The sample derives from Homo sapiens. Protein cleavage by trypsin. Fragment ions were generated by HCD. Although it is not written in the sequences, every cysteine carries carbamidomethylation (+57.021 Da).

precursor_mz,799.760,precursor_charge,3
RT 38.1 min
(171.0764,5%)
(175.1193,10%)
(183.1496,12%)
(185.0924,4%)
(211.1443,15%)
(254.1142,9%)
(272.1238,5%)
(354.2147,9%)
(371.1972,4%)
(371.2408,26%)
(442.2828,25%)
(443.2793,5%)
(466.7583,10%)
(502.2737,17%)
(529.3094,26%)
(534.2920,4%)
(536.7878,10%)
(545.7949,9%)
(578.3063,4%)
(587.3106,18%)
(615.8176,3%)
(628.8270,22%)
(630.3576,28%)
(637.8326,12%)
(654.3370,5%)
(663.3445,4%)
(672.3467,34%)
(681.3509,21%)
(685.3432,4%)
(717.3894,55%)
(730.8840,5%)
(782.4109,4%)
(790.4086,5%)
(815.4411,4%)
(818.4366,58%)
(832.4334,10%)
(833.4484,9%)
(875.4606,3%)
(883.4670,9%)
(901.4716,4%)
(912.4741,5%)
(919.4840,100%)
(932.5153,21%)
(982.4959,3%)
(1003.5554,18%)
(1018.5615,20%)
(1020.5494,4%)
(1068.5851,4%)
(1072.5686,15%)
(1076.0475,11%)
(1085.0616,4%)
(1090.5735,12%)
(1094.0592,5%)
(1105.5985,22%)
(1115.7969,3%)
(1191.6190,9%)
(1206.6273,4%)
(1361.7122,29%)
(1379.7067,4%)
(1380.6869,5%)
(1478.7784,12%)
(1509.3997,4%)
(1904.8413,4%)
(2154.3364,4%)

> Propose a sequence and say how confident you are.
LPPPEPTTVASTTSVTTSTSAPVR
Estimated probability: 0.98

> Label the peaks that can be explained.
175.1193 y1; 183.1496 a2; 211.1443 b2; 354.2147 y3-NH3; 371.2408 y3; 442.2828 y4; 529.3094 y5; 534.2920 b5; 630.3576 y6; 654.3370 y13++; 717.3894 y7; 815.4411 b8-H2O; 818.4366 y8; 833.4484 b8; 875.4606 y18-NH3++; 901.4716 y9-H2O; 919.4840 y9; 932.5153 b9; 1003.5554 b10; 1018.5615 y10; 1072.5686 b11-H2O; 1085.0616 y22-H2O++; 1090.5735 b11; 1094.0592 y22++; 1105.5985 y11; 1191.6190 b12; 1206.6273 y12; 1361.7122 b14-H2O; 1379.7067 b14; 1478.7784 b15

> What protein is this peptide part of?
Ly6/PLAUR domain-containing protein 3 (LYPD3, O95274), residues 241 to 264.

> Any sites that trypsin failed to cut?
None.